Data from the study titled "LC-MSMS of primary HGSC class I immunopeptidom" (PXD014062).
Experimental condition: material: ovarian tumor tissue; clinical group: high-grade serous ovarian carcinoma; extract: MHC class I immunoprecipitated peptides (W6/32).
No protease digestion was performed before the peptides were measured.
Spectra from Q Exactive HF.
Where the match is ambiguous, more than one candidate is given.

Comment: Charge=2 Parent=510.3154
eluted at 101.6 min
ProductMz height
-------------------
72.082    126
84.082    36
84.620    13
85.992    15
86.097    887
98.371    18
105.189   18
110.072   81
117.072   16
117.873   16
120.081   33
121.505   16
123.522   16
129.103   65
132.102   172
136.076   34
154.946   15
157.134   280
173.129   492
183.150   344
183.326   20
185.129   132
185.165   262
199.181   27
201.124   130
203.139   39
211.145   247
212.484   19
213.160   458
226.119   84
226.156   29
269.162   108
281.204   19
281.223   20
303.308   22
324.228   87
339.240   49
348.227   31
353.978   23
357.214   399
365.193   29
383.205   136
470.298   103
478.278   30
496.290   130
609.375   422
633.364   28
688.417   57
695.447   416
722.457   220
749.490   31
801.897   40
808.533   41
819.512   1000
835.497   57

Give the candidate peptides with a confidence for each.
1. SIPLLINHL - 0.99

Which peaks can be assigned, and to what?
86.097 [imm L/I], 110.072 [imm H], 132.102 [y(1)], 173.129 [a(2)], 183.150 [internal-IP-28], 201.124 [b(2)], 211.145 [internal-IP], 269.162 [y(2)], 324.228 [internal-IPL], 365.193 [y(3)-18], 383.205 [y(3)], 478.278 [y(4)-18], 496.290 [y(4)], 609.375 [y(5)], 688.417 [internal-PLLINH], 722.457 [y(6)], 819.512 [y(7)]
Another precursor seems to contribute: VLIPKLPQL (2+), giving 213.160 [b(2)], 357.214 [y(3)], 470.298 [y(4)], 695.447 [y(6)], 808.533 [y(7)]